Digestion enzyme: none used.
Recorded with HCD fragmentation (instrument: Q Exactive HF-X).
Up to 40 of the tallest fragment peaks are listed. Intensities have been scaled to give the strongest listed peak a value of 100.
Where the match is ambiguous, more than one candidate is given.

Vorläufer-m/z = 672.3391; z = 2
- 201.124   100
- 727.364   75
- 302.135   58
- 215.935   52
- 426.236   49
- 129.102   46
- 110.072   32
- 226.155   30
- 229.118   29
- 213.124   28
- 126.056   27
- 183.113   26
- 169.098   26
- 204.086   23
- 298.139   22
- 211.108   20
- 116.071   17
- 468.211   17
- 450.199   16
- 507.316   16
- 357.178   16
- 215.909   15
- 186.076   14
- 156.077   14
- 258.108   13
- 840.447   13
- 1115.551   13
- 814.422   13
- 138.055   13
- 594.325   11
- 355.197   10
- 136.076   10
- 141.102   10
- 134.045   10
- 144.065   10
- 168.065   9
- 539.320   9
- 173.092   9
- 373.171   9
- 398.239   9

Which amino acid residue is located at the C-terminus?
That is aspartate (D).

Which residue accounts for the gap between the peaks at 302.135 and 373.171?
Spacing 71.036 -> alanine (A), residue mass 71.037.

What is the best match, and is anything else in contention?
#1 EVSSTLPKEAPAD (0.99)

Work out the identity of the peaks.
[(134.045, "y1"), (302.135, "y3"), (373.171, "y4"), (727.364, "y7"), (840.447, "y8"), (1115.551, "y11"), (229.118, "b2"), (211.108, "b2-H2O"), (298.139, "b3-H2O"), (201.124, "a2"), (355.197, "PKE internal"), (426.236, "PKEA internal"), (594.325, "PKEAPA internal")]